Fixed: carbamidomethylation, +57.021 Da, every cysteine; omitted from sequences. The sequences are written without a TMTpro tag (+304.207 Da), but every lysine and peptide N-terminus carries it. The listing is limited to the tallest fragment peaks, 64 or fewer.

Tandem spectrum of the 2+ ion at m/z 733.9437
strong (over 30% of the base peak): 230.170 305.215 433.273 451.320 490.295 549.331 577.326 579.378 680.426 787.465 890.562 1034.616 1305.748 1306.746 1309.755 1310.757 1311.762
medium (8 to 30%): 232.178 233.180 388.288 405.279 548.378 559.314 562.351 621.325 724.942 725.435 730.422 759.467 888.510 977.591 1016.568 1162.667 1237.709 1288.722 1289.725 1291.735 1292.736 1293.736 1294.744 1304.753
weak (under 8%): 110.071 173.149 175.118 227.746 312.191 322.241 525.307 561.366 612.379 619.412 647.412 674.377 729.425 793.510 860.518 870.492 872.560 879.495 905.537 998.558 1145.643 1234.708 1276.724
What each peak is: 451.320 [y1]; 579.378 [y2]; 680.426 [y3]; 793.510 [y4]; 890.562 [y5]; 977.591 [y6]; 1034.616 [y7]; 433.273 [b1]; 490.295 [b2]; 577.326 [b3]; 674.377 [b4]; 787.465 [b5]; 888.510 [b6]; 1016.568 [b7]; 561.366 [y2-18]; 562.351 [y2-17]; 872.560 [y5-18]; 559.314 [b3-18]; 870.492 [b6-18]; 998.558 [b7-18]; 405.279 [a1]; 549.331 [a3]; 759.467 [a5]; 860.518 [a6]; 724.942 [parent-18(2+)]; 725.435 [parent-17(2+)]; 312.191 [internal PLT]; 305.215 [cleaved tag]
Likeliest peptide: QGSPLTQK
Estimated confidence: 0.99
PTMs: only the fixed ones
Molecular formula: C52[13C]14H113N13[15N]4O19
Intensity explained: 57%
Bond coverage: 7 of 7
From protein: Spastin (SPAST, Q9UBP0)
Position in protein: 525-532
Neutral mass: 1465.873 Da
Residues whose order the peaks leave open: none

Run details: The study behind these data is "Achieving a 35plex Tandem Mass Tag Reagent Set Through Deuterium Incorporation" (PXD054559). Material from Homo sapiens was analysed. Sample details: material: cells. Cleaved with trypsin. The technique used to fragment the peptides was HCD.